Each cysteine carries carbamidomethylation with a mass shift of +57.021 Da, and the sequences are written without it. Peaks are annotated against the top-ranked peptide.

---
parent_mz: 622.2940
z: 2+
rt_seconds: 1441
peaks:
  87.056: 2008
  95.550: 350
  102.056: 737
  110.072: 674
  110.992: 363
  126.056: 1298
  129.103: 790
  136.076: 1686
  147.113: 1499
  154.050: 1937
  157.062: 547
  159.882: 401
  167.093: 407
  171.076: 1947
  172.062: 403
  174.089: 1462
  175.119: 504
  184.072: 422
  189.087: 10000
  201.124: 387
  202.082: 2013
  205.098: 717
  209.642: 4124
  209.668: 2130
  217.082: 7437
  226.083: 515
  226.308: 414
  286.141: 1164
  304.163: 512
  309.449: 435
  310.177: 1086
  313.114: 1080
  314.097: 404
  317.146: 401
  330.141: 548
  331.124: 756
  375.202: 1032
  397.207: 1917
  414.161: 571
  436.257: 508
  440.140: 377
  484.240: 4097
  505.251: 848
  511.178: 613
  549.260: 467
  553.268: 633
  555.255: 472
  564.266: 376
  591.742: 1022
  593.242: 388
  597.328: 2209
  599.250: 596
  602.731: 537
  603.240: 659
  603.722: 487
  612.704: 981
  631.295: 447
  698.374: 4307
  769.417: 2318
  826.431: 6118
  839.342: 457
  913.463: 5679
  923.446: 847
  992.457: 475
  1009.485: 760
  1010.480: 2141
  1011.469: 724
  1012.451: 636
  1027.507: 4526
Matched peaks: y1 +K at 147.113, y2 +Y at 310.177, y3 +S at 397.207, y4 +S at 484.240, y5 +L at 597.328, y6 +T at 698.374, y7 +A at 769.417, y8 +G at 826.431, y9 +S at 913.463, y10 +N at 1027.507, b2 +SE at 217.082, b3 +N at 331.124, y1-H2O at 129.103, y10-H2O at 1009.485, y10-NH3 at 1010.480, y10-H2O^2+ at 505.251, b3-H2O at 313.114, b3-NH3 at 314.097, a2 at 189.087, int(NS-CO) at 174.089, int(NS-H2O) at 184.072, int(LS) at 201.124, int(NS) at 202.082, int(SGAT) at 317.146, int(NSGA) at 330.141, immonium N at 87.056, immonium E at 102.056, immonium Y at 136.076
Rank 1: SENSGATLSSYK
Posterior probability: 99%
Modifications: none | Calculated mass: 1242.5728 Da | Cleavages seen: 10 of 11 | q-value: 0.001 | Protein match: Cysteine proteinase 5 (cprE, P54640) | Stretches of unproven order: S1-E2

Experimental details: Sampled organism(s): Dictyostelium discoideum. Sample conditions: material: culture supernatant (secretome); treatment: starvation; time: 6 h; medium: phosphate buffer-sorbitol with 100 µM CaCl2. Protease: trypsin. Which instrument? Q Exactive.